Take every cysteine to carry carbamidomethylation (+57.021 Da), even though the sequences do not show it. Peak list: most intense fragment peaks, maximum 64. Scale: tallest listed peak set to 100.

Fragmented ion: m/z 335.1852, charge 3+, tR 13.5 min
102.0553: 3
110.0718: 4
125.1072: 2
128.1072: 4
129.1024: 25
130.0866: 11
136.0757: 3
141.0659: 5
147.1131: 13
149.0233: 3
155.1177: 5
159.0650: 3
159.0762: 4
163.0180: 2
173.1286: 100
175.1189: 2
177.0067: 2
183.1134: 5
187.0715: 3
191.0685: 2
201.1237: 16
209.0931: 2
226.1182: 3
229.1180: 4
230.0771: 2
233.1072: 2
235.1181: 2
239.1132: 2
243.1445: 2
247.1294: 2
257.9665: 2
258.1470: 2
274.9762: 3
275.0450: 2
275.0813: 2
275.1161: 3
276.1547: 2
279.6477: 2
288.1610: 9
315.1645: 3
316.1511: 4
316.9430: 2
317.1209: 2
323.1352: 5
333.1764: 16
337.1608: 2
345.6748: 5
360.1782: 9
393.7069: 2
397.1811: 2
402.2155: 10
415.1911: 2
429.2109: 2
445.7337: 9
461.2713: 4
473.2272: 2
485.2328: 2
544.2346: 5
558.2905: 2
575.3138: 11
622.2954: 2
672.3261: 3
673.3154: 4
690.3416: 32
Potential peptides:
  LSLDNKGEK | 0.99
PTMs: none | Molecular formula: C42H74N12O16 | Calculated monoisotopic mass: 1002.5346 Da | Precursor mass error: -0.8 ppm | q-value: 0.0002 | Protein match: Complement C4 (LOC106573398, A0ABM3EVL7) | Residues: 1330-1338 | Order not fixed by the main ion series: none
Ion assignments:
102.0553,E immonium
129.1024,y1-H2O
130.0866,y1-NH3
147.1131,y1
159.0762,internal GE-CO
173.1286,a2
183.1134,b2-H2O
187.0715,internal GE
201.1237,b2
229.1180,internal LD
230.0771,internal DN
243.1445,internal NK
258.1470,y2-H2O
276.1547,y2
279.6477,y5-NH3++
288.1610,y5++
315.1645,y3-H2O
316.1511,y3-NH3
333.1764,y3
337.1608,y6-NH3++
345.6748,y6++
393.7069,y7-NH3++
402.2155,y7++
415.1911,internal DNKG
429.2109,internal NKGE
445.7337,y8++
461.2713,y4
558.2905,y5-NH3
575.3138,y5
672.3261,y6-H2O
673.3154,y6-NH3
690.3416,y6

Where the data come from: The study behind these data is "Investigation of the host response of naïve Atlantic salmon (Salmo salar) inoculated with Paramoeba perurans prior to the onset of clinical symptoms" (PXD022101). The sample comes from Salmo salar. Experimental condition: material: blood serum. Protein digestion was performed with trypsin. Spectra from Q Exactive, fragmentation method HCD.